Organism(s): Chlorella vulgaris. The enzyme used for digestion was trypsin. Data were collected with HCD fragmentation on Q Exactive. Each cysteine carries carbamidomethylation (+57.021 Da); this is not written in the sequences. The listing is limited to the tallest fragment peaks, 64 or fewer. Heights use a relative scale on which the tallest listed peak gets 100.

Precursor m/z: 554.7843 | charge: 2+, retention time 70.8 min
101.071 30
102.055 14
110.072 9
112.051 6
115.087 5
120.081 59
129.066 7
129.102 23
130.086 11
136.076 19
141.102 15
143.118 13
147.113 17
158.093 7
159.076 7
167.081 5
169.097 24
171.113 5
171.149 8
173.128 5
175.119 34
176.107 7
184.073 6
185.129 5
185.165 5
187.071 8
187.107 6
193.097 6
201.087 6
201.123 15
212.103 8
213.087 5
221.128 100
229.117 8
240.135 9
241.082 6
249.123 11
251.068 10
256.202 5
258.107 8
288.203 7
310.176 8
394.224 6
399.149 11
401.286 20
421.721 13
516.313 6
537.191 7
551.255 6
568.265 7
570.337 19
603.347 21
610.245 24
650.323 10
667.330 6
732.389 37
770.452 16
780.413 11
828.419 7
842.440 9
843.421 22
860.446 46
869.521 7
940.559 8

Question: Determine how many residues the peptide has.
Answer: Residues: 9.

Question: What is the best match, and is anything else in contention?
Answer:
  TFQESDLLR (99%)

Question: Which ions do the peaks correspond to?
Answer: 101.071 Q immonium, 102.055 E immonium, 120.081 F immonium, 158.093 y1-NH3, 175.119 y1, 201.123 int(DL-CO), 221.128 a2, 229.117 int(DL), 249.123 b2, 258.107 int(QE), 288.203 y2, 401.286 y3, 421.721 y7-H2O 2+, 516.313 y4, 603.347 y5, 732.389 y6, 842.440 y7-H2O, 843.421 y7-NH3, 860.446 y7

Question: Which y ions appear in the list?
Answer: y1, y2, y3, y4, y5, y6 and y7.

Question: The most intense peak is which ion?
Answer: The peak at m/z 221.128 is assigned to a2, which represents the first 2 residues (TF), charge 1+, minus CO.

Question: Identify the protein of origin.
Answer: Uncharacterized protein (D9Q98_008588, A0A9D4YUD3), residues 96 to 104.